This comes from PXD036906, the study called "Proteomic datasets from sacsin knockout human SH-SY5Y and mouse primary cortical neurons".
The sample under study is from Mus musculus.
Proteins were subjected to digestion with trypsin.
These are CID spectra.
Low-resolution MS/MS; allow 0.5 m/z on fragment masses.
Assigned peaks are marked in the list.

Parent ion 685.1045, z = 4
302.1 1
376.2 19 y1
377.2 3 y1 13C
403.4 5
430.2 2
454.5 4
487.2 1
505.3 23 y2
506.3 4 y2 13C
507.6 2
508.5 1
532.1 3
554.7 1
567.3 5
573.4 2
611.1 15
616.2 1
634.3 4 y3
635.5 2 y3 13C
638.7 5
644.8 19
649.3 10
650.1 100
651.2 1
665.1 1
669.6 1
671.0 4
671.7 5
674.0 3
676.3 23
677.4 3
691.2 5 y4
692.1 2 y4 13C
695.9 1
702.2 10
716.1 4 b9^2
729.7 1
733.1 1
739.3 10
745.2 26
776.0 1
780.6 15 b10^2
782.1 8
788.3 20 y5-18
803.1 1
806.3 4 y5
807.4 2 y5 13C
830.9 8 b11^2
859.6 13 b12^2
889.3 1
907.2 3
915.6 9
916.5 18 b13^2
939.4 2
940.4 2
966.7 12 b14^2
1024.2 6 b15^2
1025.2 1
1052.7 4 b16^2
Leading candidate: (+229.16)-DQALK(+229.16)DDDAETGLTDGEEK(+229.16)
Confidence in the match: very high
Alternative assignments: none
PTMs: a TMT 6/10/11-plex tag on the N-terminus, a TMT 6/10/11-plex tag on K5 and a TMT 6/10/11-plex tag on K19
Molecular formula: C106[13C]12H192N25[15N]3O45
Theoretical neutral mass: 2736.3910 Da
Share of listed intensity explained: 36%
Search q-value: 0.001
Source protein: Synaptotagmin-1 (Syt1, P46096)
Species: Mus musculus
Observed mass: 2736.389 Da
Residues the ladder does not order: D1-A9